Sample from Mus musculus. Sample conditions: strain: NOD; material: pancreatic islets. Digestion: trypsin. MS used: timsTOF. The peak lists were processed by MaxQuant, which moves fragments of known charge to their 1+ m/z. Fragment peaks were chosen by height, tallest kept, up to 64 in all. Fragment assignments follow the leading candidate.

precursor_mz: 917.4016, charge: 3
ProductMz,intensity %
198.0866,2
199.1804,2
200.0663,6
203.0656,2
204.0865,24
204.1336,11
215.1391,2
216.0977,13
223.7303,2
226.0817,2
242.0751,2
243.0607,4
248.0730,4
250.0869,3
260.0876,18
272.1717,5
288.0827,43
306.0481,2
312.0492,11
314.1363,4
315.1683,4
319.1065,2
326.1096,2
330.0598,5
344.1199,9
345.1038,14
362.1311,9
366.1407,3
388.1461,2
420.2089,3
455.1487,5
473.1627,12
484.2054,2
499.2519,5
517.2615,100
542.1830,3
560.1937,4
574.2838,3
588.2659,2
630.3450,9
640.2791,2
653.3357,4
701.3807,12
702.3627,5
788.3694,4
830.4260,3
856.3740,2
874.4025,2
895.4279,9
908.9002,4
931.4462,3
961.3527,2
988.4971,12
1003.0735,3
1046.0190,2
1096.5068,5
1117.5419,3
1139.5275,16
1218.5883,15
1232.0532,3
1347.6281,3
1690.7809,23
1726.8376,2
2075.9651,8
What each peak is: 204.13 [y2], 420.21 [y4], 517.26 [y5], 630.35 [y6], 701.38 [y7], 830.43 [y8], 988.50 [y10], 1117.54 [y11], 1218.59 [y12], 702.36 [y14^2+], 788.37 [y16^2+], 1690.78 [y17], 895.43 [y18^2+], 2075.97 [y21], 1139.53 [y23^2+], 1232.05 [y25^2+], 288.08 [b2], 345.10 [b3], 473.16 [b4], 560.19 [b5], 961.35 [b9], 315.17 [y3-H2O], 499.25 [y5-H2O], 455.15 [b4-H2O], 542.18 [b5-H2O], 260.09 [a2], 198.09 [int(QS-H2O)], 203.07 [int(SD)], 216.10 [int(QS)], 314.14 [int(PSE)], 388.15 [int(DGQS)]
Suggested sequence: [+57.0215]-DDGQSDSQAVDGDGKTEASEALPSEGK (confidence 65%)
Neutral mass: 2749.183 Da